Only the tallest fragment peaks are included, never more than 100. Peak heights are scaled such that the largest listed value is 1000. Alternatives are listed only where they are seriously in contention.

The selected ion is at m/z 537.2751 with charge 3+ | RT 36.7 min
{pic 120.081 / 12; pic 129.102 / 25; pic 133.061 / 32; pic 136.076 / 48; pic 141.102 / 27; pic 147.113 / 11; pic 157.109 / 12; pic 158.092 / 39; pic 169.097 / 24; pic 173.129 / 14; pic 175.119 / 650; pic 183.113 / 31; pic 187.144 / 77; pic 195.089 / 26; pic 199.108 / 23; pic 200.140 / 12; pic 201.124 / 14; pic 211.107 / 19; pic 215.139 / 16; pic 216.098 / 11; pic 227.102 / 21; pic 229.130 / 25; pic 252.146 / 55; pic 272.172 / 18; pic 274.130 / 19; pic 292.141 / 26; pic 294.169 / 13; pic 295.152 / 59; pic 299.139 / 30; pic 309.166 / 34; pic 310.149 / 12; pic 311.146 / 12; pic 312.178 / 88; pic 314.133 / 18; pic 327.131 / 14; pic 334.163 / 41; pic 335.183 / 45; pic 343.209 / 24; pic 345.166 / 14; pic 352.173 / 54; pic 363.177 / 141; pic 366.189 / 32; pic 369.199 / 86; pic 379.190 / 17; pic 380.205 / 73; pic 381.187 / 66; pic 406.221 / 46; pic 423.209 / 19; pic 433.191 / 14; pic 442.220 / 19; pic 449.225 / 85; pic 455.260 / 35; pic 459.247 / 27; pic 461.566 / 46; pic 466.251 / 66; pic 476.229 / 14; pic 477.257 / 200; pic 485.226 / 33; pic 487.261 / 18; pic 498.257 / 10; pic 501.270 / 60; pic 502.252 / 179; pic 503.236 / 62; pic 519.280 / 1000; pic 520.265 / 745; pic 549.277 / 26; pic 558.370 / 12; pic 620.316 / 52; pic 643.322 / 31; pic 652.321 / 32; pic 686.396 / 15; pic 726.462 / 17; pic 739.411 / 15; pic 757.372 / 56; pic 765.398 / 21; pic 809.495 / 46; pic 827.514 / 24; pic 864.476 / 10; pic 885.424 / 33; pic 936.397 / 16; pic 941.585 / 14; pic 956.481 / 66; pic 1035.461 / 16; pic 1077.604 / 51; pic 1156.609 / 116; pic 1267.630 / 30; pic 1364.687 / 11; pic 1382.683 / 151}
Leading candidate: INPESLAQHAYNPR (confidence 99%)
Molecular formula: C70H108N22O22
Error: +1.6 ppm
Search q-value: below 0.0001
Measured neutral mass: 1608.803 Da
Residues whose order the peaks leave open: I1-N2, S5-L6, Y11-N12
Ion assignments:
- y1+, 175.12
- y2+, 272.17
- y4+, 549.28
- y5+, 620.32
- y6+, 757.37
- y6++, 379.19
- y7+, 885.42
- y8+, 956.48
- y10+, 1156.61
- y11++, 643.32
- y12+, 1382.68
- y12+++, 461.57
- y1-H2O+, 157.11
- y1-NH3+, 158.09
- y11-H2O+, 1267.63
- y12-H2O+, 1364.69
- b2-NH3+, 211.11
- a2+, 200.14
- int PES, 314.13
- int PESLA, 498.26
- Imm-Y, 136.08

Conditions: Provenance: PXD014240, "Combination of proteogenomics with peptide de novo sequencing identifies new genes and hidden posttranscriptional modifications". In terms of species, the sample is from Sordaria macrospora. Conditions of this sample: strain: R19027 (wild type); genotype: wild type; genome: PRJNA391581; material: mycelium; time: 7 days; medium: BMM liquid medium; method: trypsin digestion, pH 8. Digestion protease: trypsin.